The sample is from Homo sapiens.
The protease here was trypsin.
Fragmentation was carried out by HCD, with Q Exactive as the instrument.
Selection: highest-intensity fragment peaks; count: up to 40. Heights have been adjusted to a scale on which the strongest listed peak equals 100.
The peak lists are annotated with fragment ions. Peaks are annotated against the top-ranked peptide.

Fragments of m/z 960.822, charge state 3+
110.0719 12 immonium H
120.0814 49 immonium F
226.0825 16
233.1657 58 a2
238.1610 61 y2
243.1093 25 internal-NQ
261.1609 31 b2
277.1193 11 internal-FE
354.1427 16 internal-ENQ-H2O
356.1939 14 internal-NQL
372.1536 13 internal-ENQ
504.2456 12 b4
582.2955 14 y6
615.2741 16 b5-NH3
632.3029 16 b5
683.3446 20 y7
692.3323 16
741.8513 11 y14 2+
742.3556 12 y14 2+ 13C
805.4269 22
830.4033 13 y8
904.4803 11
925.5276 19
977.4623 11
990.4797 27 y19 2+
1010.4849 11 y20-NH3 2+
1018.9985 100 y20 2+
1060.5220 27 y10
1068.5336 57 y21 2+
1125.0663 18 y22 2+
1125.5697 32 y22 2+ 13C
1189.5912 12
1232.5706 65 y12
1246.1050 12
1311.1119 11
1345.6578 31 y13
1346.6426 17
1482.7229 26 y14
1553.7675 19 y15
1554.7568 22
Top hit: LFENQLVGPESIAHIGDVMFTGTADGR(+6.02)
Match confidence: 0.99
PTMs: a heavy SILAC label on R27
Chemical formula: C120[13C]6H196N34O41S
Theoretical neutral mass: 2879.4219 Da
Backbone bonds with an ion: 15 of 26
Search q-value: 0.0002
Protein: Adipocyte plasma membrane-associated protein (APMAP, Q9HDC9)
Residues: 94-120
Species: Homo sapiens